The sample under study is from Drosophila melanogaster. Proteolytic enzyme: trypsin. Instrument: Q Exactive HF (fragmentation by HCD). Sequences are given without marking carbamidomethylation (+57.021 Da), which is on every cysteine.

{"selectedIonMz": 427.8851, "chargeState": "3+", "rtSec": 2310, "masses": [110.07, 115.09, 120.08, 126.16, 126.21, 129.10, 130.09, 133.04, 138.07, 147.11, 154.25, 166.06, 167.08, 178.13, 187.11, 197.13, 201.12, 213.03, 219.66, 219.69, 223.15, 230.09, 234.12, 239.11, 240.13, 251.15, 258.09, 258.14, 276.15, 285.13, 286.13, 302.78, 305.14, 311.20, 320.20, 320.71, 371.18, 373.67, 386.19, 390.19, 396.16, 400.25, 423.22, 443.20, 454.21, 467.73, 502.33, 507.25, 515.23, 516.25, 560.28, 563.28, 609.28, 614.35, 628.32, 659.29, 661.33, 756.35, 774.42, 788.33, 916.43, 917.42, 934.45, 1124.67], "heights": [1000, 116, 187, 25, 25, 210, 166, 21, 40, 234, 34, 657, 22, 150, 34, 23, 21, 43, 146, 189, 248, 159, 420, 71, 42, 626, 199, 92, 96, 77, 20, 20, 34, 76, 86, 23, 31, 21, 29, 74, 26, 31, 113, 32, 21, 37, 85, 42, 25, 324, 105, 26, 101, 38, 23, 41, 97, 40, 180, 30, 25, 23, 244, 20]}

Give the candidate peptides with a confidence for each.
IHPCLTHFEK
Assignment confidence: secure
Other candidates: none

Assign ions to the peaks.
147.11 is y1; 276.15 is y2; 423.22 is y3; 560.28 is y4; 661.33 is y5; 774.42 is y6; 934.45 is y7; 467.73 is y7²⁺; 516.25 is y8²⁺; 390.19 is y9³⁺; 251.15 is b2; 129.10 is y1-H2O; 130.09 is y1-NH3; 258.14 is y2-H2O; 916.43 is y7-H2O; 917.42 is y7-NH3; 507.25 is y8-H2O²⁺; 223.15 is a2; 230.09 is PC-CO internal; 239.11 is TH internal; 258.09 is PC internal; 285.13 is HF internal; 371.18 is PCL internal; 515.23 is THFE internal; 609.28 is PCLTH internal; 756.35 is PCLTHF internal; 110.07 is Imm-H; 120.08 is Imm-F; 133.04 is Imm-C(cam)